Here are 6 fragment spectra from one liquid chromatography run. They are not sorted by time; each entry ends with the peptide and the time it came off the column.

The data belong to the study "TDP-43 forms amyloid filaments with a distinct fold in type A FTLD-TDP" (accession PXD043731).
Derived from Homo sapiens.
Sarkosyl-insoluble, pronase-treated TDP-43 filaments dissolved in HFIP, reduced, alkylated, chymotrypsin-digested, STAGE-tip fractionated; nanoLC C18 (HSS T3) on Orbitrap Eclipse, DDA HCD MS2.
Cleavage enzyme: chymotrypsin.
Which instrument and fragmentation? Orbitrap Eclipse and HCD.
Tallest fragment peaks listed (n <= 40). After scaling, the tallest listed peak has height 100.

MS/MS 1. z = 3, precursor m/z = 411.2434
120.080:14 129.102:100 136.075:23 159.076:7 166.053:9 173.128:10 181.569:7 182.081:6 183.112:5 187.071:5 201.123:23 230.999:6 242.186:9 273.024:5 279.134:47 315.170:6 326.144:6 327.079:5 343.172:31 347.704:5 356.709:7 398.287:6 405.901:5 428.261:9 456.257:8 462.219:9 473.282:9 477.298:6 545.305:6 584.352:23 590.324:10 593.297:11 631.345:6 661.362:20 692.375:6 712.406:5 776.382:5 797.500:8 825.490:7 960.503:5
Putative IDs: {"LKEGRQIKPY": "firm"}
Fragment assignments:
120.080 14 unknown
129.102 100 unknown
136.075 23 Y immonium
159.076 7 unknown
166.053 9 unknown
173.128 10 unknown
181.569 7 unknown
182.081 6 y1
183.112 5 unknown
187.071 5 unknown
201.123 23 unknown
230.999 6 unknown
242.186 9 b2
273.024 5 unknown
279.134 47 y2
315.170 6 unknown
326.144 6 unknown
327.079 5 unknown
343.172 31 EGR internal
347.704 5 b6-H2O^2
356.709 7 b6^2
398.287 6 unknown
405.901 5 unknown
428.261 9 unknown
456.257 8 unknown
462.219 9 unknown
473.282 9 unknown
477.298 6 b8^2
545.305 6 unknown
584.352 23 b5
590.324 10 unknown
593.297 11 unknown
631.345 6 y5-NH3
661.362 20 unknown
692.375 6 unknown
712.406 5 b6
776.382 5 unknown
797.500 8 a7
825.490 7 b7
960.503 5 unknown
RT: 20.9 min

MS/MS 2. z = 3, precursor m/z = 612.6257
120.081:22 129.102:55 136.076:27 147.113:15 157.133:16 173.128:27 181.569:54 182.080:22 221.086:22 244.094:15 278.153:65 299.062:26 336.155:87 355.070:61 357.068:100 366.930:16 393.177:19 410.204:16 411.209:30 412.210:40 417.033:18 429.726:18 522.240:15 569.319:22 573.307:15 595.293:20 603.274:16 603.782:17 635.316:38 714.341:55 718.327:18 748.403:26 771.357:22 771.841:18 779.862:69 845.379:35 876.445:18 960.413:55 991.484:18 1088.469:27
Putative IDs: {"ERIEEGMDQINKDMK": "firm"}
Fragment assignments:
120.081 22 unknown
129.102 55 y1-H2O
136.076 27 unknown
147.113 15 y1
157.133 16 unknown
173.128 27 unknown
181.569 54 unknown
182.080 22 unknown
221.086 22 unknown
244.094 15 unknown
278.153 65 y2
299.062 26 unknown
336.155 87 unknown
355.070 61 unknown
357.068 100 unknown
366.930 16 unknown
393.177 19 y3
410.204 16 unknown
411.209 30 unknown
412.210 40 unknown
417.033 18 unknown
429.726 18 y7-H2O^2
522.240 15 unknown
569.319 22 unknown
573.307 15 unknown
595.293 20 unknown
603.274 16 unknown
603.782 17 unknown
635.316 38 y5
714.341 55 b6
718.327 18 unknown
748.403 26 y6
771.357 22 b13-NH3^2
771.841 18 unknown
779.862 69 b13^2
845.379 35 b7
876.445 18 y7
960.413 55 b8
991.484 18 y8
1088.469 27 b9
RT: 36.3 min

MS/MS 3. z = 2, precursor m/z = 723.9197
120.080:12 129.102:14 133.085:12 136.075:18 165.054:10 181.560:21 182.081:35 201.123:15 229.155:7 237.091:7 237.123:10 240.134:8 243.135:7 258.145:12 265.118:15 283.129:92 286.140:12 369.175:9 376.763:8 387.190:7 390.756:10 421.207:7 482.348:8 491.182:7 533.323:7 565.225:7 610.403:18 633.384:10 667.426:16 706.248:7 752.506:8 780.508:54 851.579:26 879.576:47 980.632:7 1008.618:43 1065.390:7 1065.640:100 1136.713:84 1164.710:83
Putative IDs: {"VRILQGLVEGVTY": "firm"}
Fragment assignments:
120.080 12 unknown
129.102 14 unknown
133.085 12 unknown
136.075 18 Y immonium
165.054 10 unknown
181.560 21 unknown
182.081 35 y1
201.123 15 VT internal
229.155 7 unknown
237.091 7 unknown
237.123 10 unknown
240.134 8 GVT-H2O internal
243.135 7 unknown
258.145 12 GVT internal
265.118 15 y2-H2O
283.129 92 y2
286.140 12 VEG internal
369.175 9 unknown
376.763 8 unknown
387.190 7 EGVT internal
390.756 10 b7^2
421.207 7 y4-H2O
482.348 8 b4
491.182 7 unknown
533.323 7 b10^2
565.225 7 unknown
610.403 18 b5
633.384 10 b12^2
667.426 16 b6
706.248 7 unknown
752.506 8 unknown
780.508 54 b7
851.579 26 a8
879.576 47 b8
980.632 7 unknown
1008.618 43 b9
1065.390 7 unknown
1065.640 100 b10
1136.713 84 a11
1164.710 83 b11
RT: 88.2 min

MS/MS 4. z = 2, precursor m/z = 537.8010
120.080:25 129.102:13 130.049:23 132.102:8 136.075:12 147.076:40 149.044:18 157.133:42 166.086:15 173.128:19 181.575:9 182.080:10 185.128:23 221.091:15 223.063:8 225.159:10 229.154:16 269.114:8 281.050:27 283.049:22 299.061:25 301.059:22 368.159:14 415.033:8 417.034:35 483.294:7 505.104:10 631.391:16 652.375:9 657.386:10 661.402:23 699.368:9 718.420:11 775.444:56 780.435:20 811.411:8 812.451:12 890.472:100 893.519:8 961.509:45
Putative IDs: {"LADGSVRFPI": "firm"}
Fragment assignments:
120.080 25 F immonium
129.102 13 unknown
130.049 23 unknown
132.102 8 y1
136.075 12 unknown
147.076 40 unknown
149.044 18 unknown
157.133 42 a2
166.086 15 unknown
173.128 19 unknown
181.575 9 unknown
182.080 10 unknown
185.128 23 b2
221.091 15 unknown
223.063 8 unknown
225.159 10 unknown
229.154 16 y2
269.114 8 unknown
281.050 27 unknown
283.049 22 unknown
299.061 25 unknown
301.059 22 unknown
368.159 14 unknown
415.033 8 unknown
417.034 35 unknown
483.294 7 unknown
505.104 10 unknown
631.391 16 y5
652.375 9 unknown
657.386 10 unknown
661.402 23 unknown
699.368 9 unknown
718.420 11 y6
775.444 56 y7
780.435 20 unknown
811.411 8 unknown
812.451 12 unknown
890.472 100 y8
893.519 8 unknown
961.509 45 y9
RT: 73.5 min

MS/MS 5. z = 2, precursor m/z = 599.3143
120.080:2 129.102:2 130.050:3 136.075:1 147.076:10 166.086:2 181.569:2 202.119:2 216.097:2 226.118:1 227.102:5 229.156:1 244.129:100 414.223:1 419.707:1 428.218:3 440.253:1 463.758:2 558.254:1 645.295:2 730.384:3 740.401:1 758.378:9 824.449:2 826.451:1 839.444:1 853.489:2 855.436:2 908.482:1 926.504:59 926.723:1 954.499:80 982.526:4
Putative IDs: {"SQEGRSLPVPQ": "firm"}
Fragment assignments:
120.080 2 unknown
129.102 2 unknown
130.050 3 y1-NH3
136.075 1 unknown
147.076 10 y1
166.086 2 unknown
181.569 2 unknown
202.119 2 unknown
216.097 2 b2
226.118 1 y2-H2O
227.102 5 y2-NH3
229.156 1 unknown
244.129 100 y2
414.223 1 unknown
419.707 1 b8-NH3^2
428.218 3 b8^2
440.253 1 y4
463.758 2 unknown
558.254 1 unknown
645.295 2 b6
730.384 3 a7
740.401 1 unknown
758.378 9 b7
824.449 2 unknown
826.451 1 unknown
839.444 1 unknown
853.489 2 y8
855.436 2 b8
908.482 1 unknown
926.504 59 a9
926.723 1 unknown
954.499 80 b9
982.526 4 y9
RT: 30.1 min

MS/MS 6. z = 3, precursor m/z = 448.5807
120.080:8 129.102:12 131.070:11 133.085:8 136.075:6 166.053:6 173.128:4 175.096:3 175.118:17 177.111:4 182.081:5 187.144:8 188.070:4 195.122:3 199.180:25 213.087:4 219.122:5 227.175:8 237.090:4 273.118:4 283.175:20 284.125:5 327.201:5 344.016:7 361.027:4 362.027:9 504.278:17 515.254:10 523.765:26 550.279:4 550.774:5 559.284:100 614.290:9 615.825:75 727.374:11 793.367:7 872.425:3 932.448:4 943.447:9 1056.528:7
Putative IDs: {"ILAPRSSDLTDR": "firm"}
Fragment assignments:
120.080 8 unknown
129.102 12 unknown
131.070 11 unknown
133.085 8 unknown
136.075 6 unknown
166.053 6 unknown
173.128 4 unknown
175.096 3 unknown
175.118 17 y1
177.111 4 unknown
182.081 5 unknown
187.144 8 unknown
188.070 4 unknown
195.122 3 unknown
199.180 25 a2
213.087 4 unknown
219.122 5 unknown
227.175 8 b2
237.090 4 unknown
273.118 4 y2-NH3
283.175 20 unknown
284.125 5 unknown
327.201 5 unknown
344.016 7 unknown
361.027 4 unknown
362.027 9 unknown
504.278 17 y4
515.254 10 y9-NH3^2
523.765 26 y9^2
550.279 4 y10-H2O^2
550.774 5 y10-NH3^2
559.284 100 y10^2
614.290 9 unknown
615.825 75 y11^2
727.374 11 unknown
793.367 7 y7
872.425 3 unknown
932.448 4 y8-NH3
943.447 9 unknown
1056.528 7 unknown
RT: 28.4 min